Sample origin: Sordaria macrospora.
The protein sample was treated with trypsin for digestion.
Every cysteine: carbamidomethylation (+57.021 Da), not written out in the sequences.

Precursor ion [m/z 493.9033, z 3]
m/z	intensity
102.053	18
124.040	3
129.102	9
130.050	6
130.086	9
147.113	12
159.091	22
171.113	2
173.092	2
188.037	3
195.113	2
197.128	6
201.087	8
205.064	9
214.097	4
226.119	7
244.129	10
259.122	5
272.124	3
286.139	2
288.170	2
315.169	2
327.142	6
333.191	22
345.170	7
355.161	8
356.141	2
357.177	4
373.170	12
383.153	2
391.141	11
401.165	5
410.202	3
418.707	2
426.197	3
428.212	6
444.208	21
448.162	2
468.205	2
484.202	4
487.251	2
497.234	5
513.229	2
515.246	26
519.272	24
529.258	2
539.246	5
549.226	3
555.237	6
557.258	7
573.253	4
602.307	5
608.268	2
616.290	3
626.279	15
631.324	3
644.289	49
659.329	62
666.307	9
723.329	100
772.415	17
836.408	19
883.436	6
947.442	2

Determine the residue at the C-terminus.
Residue: lysine (K).

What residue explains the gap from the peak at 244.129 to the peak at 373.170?
The gap amounts to 129.041; the matching residue is glutamate (E) at residue mass 129.043.

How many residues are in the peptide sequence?
Its length is 12 residues.

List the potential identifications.
DKEAAEIGM[Oxidation]WWK
Posterior probability: 0.99

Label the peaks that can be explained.
y5 723.33
y5-CH4SO 659.33
b6 644.29
b5 515.25
y3 519.27
y2 333.19
imm. W 159.09
b4 444.21
y6 836.41
y6-CH4SO 772.42
b6-H2O 626.28
y1 147.11
b3 373.17
internal-GM[Oxidation]W 391.14
b2 244.13
y1-NH3 130.09
y4 666.31
y1-H2O 129.10
internal-GM[Oxidation] 205.06
b3-H2O 355.16
internal-EA 201.09
b2-H2O 226.12
b5-H2O 497.23
y4-CH4SO 602.31
internal-EAAE 401.17
b4-NH3(2+) 214.10
a6 616.29
b4-H2O 426.20
y6-NH3(2+) 410.20
internal-EAA 272.12
y7-H2O 947.44
y6(2+) 418.71
b3-NH3 356.14
a5 487.25
internal-EA-CO 173.09
internal-IG 171.11

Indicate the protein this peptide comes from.
Methyltransferase (SMACR_08783, A0A8S8ZKI3), residues 302 to 313.

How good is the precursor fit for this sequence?
The calculated m/z equals 493.9027; accordingly, the error equals +1.1 ppm.